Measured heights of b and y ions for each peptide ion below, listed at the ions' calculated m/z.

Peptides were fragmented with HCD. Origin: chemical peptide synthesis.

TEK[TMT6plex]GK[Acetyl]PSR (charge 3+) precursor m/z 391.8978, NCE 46
m/z = 588.355; intensity = 9; id = b(3)
m/z = 586.331; intensity = 19; id = y(5)
m/z = 529.309; intensity = 7; id = y(4)
m/z = 472.298; intensity = 10; id = y(6)^2+
m/z = 359.204; intensity = 100; id = y(3)
m/z = 262.151; intensity = 28; id = y(2)
m/z = 231.098; intensity = 8; id = b(2)
m/z = 180.106; intensity = 7; id = y(3)^2+
m/z = 175.119; intensity = 94; id = y(1)

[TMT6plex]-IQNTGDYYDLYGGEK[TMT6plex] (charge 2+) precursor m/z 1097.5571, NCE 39
m/z = 1575.753; intensity = 4; id = b(11)
m/z = 1508.711; intensity = 6; id = y(11)
m/z = 1451.689; intensity = 4; id = y(10)
m/z = 1412.690; intensity = 11; id = b(10)
m/z = 1336.662; intensity = 17; id = y(9)
m/z = 1299.605; intensity = 54; id = b(9)
m/z = 1184.578; intensity = 9; id = b(8)
m/z = 1173.599; intensity = 12; id = y(8)
m/z = 1021.515; intensity = 23; id = b(7)
m/z = 1010.536; intensity = 25; id = y(7)
m/z = 895.509; intensity = 66; id = y(6)
m/z = 858.452; intensity = 99; id = b(6)
m/z = 782.425; intensity = 48; id = y(5)
m/z = 743.425; intensity = 11; id = b(5)
m/z = 686.403; intensity = 22; id = b(4)
m/z = 619.361; intensity = 92; id = y(4)
m/z = 585.356; intensity = 46; id = b(3)
m/z = 562.340; intensity = 38; id = y(3)
m/z = 505.318; intensity = 18; id = y(2)
m/z = 471.313; intensity = 64; id = b(2)
m/z = 376.276; intensity = 89; id = y(1)
m/z = 343.254; intensity = 100; id = b(1)

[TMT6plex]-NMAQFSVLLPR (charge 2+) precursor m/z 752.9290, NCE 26
m/z = 1330.739; intensity = 9; id = b(10)
m/z = 1233.686; intensity = 100; id = b(9)
m/z = 1161.645; intensity = 58; id = y(10)
m/z = 1120.602; intensity = 85; id = b(8)
m/z = 1030.604; intensity = 85; id = y(9)
m/z = 1007.518; intensity = 56; id = b(7)
m/z = 959.567; intensity = 48; id = y(8)
m/z = 908.450; intensity = 29; id = b(6)
m/z = 831.509; intensity = 42; id = y(7)
m/z = 821.418; intensity = 25; id = b(5)
m/z = 684.440; intensity = 33; id = y(6)
m/z = 674.349; intensity = 42; id = b(4)
m/z = 597.408; intensity = 12; id = y(5)
m/z = 546.291; intensity = 54; id = b(3)
m/z = 498.340; intensity = 21; id = y(4)
m/z = 475.254; intensity = 75; id = b(2)
m/z = 385.256; intensity = 29; id = y(3)
m/z = 344.213; intensity = 84; id = b(1)
m/z = 272.172; intensity = 90; id = y(2)
m/z = 175.119; intensity = 28; id = y(1)

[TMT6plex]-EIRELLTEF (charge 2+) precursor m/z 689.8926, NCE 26
m/z = 1213.699; intensity = 4; id = b(8)
m/z = 1084.656; intensity = 7; id = b(7)
m/z = 1020.572; intensity = 14; id = y(8)
m/z = 983.609; intensity = 10; id = b(6)
m/z = 907.488; intensity = 4; id = y(7)
m/z = 870.525; intensity = 6; id = b(5)
m/z = 628.398; intensity = 2; id = b(3)
m/z = 607.353; intensity = 100; id = b(8)^2+
m/z = 542.832; intensity = 16; id = b(7)^2+
m/z = 492.308; intensity = 11; id = b(6)^2+
m/z = 472.297; intensity = 3; id = b(2)
m/z = 435.766; intensity = 9; id = b(5)^2+
m/z = 396.177; intensity = 6; id = y(3)
m/z = 379.224; intensity = 7; id = b(4)^2+
m/z = 359.213; intensity = 11; id = b(1)
m/z = 295.129; intensity = 3; id = y(2)
m/z = 166.086; intensity = 8; id = y(1)

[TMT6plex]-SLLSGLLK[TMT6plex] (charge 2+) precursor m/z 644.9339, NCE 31
m/z = 972.665; intensity = 36; id = y(7)
m/z = 913.592; intensity = 42; id = b(7)
m/z = 859.581; intensity = 59; id = y(6)
m/z = 800.508; intensity = 44; id = b(6)
m/z = 746.497; intensity = 100; id = y(5)
m/z = 687.424; intensity = 19; id = b(5)
m/z = 659.465; intensity = 61; id = y(4)
m/z = 630.402; intensity = 45; id = b(4)
m/z = 602.444; intensity = 15; id = y(3)
m/z = 543.370; intensity = 79; id = b(3)
m/z = 489.360; intensity = 38; id = y(2)
m/z = 430.286; intensity = 63; id = b(2)
m/z = 376.276; intensity = 62; id = y(1)
m/z = 317.202; intensity = 37; id = b(1)

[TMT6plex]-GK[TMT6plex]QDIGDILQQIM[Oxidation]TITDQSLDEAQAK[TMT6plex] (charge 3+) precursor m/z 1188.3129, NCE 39
m/z = 1654.953; intensity = 7; id = b(11)
m/z = 1547.811; intensity = 3; id = y(12)
m/z = 1526.894; intensity = 9; id = b(10)
m/z = 1434.727; intensity = 15; id = y(11)
m/z = 1398.836; intensity = 14; id = b(9)
m/z = 1333.680; intensity = 6; id = y(10)
m/z = 1285.752; intensity = 13; id = b(8)
m/z = 1218.653; intensity = 7; id = y(9)
m/z = 1172.668; intensity = 41; id = b(7)
m/z = 1090.594; intensity = 12; id = y(8)
m/z = 1057.641; intensity = 4; id = b(6)
m/z = 1003.562; intensity = 7; id = y(7)
m/z = 1000.619; intensity = 4; id = b(5)
m/z = 958.040; intensity = 3; id = b(13)^2+
m/z = 890.478; intensity = 15; id = y(6)
m/z = 887.535; intensity = 26; id = b(4)
m/z = 884.522; intensity = 10; id = b(12)^2+
m/z = 827.980; intensity = 28; id = b(11)^2+
m/z = 775.451; intensity = 16; id = y(5)
m/z = 763.951; intensity = 41; id = b(10)^2+
m/z = 699.922; intensity = 30; id = b(9)^2+
m/z = 646.409; intensity = 18; id = y(4)
m/z = 643.379; intensity = 29; id = b(8)^2+
m/z = 586.837; intensity = 100; id = b(7)^2+
m/z = 575.371; intensity = 18; id = y(3)
m/z = 500.813; intensity = 5; id = b(5)^2+
m/z = 447.313; intensity = 22; id = y(2)
m/z = 444.271; intensity = 28; id = b(4)^2+
m/z = 386.758; intensity = 3; id = b(3)^2+
m/z = 376.276; intensity = 42; id = y(1)
m/z = 287.192; intensity = 2; id = b(1)

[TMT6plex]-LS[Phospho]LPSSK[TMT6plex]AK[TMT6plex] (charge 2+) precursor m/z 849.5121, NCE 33
m/z = 1355.770; intensity = 3; id = y(8)
m/z = 1188.772; intensity = 34; id = y(7)
m/z = 1075.688; intensity = 100; id = y(6)
m/z = 978.635; intensity = 5; id = y(5)
m/z = 891.603; intensity = 9; id = y(4)
m/z = 804.571; intensity = 10; id = y(3)
m/z = 678.389; intensity = 10; id = y(8)^2+
m/z = 661.878; intensity = 6; id = b(8)^2+
m/z = 626.359; intensity = 2; id = b(7)^2+
m/z = 623.337; intensity = 13; id = b(3)
m/z = 594.889; intensity = 26; id = y(7)^2+
m/z = 538.347; intensity = 32; id = y(6)^2+
m/z = 510.253; intensity = 25; id = b(2)
m/z = 447.313; intensity = 18; id = y(2)
m/z = 446.305; intensity = 2; id = y(4)^2+
m/z = 376.276; intensity = 27; id = y(1)
m/z = 343.254; intensity = 69; id = b(1)